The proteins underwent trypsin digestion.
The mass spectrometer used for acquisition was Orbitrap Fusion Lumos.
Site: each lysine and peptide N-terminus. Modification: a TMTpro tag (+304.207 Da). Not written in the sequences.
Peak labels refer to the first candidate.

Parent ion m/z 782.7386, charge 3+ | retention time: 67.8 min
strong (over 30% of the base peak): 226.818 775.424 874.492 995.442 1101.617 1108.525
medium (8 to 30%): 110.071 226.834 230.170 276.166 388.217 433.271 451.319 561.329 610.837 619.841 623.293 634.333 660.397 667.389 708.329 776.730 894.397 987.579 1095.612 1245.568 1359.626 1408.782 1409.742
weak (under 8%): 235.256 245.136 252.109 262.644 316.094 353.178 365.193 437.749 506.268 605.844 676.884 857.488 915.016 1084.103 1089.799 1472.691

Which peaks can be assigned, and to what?
276.166 (y2 +TR); 708.329 (y6); 894.397 (y8 +GE); 995.442 (y9 +T); 1108.525 (y10 +L); 623.293 (y11^2 +H); 1359.626 (y12 +N); 433.271 (b1 +Q); 561.329 (b2 +Q); 660.397 (b3 +V); 775.424 (b4 +D); 874.492 (b5 +V); 987.579 (b6 +I); 1101.617 (b7 +N); 619.841 (b8^2 +H); 610.837 (b8-H2O^2); 776.730 (p-H2O^3); 252.109 (int. NH); 365.193 (int. INH); 110.071 (imm. H)

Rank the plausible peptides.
{"QQVDVINHLTGEAMTETR": 0.99}